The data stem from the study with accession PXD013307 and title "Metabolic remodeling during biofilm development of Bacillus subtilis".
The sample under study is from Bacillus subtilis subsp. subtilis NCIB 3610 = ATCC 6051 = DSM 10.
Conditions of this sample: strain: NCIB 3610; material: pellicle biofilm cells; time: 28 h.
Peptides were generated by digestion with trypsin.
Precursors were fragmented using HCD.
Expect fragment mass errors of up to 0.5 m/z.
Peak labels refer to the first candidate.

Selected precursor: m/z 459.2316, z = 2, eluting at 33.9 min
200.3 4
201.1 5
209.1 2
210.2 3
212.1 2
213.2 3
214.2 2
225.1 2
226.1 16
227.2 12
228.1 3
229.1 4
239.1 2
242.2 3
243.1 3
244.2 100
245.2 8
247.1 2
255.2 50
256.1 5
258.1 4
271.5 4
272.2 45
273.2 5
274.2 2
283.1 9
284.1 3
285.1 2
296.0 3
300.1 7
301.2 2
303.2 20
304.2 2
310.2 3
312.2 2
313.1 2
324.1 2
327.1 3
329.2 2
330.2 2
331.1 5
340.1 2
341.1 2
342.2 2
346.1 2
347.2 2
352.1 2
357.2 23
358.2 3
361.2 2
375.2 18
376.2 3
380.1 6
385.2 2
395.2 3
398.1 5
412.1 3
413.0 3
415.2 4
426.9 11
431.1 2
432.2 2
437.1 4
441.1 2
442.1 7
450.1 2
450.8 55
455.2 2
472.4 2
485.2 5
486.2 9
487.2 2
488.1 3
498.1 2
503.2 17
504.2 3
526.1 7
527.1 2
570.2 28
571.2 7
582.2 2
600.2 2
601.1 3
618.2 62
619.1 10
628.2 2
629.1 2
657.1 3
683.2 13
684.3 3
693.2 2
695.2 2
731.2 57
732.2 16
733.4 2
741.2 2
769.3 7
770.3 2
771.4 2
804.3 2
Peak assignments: 244.2 is y(2), 375.2 is y(3), 503.2 is y(4), 618.2 is y(5), 731.2 is y(6), 300.1 is b(2), 415.2 is b(3), 771.4 is b(6), 226.1 is y(2)-H2O, 486.2 is y(4)-NH3, 272.2 is a(2), 357.2 is y(3)-H2O or y(6)-H2O++, 376.2 is y(3) 13C, 487.2 is y(4)-NH3 13C, 504.2 is y(4) 13C, 619.1 is y(5) 13C, 732.2 is y(6) 13C
Peptide: WLDQMPK
Conf.: very high
Formula: C42H64N10O11S | Theoretical neutral mass: 916.4477 Da | Explained intensity: 48% | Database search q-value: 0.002 | Neutral mass: 916.449 Da | Order not fixed by the main ion series: none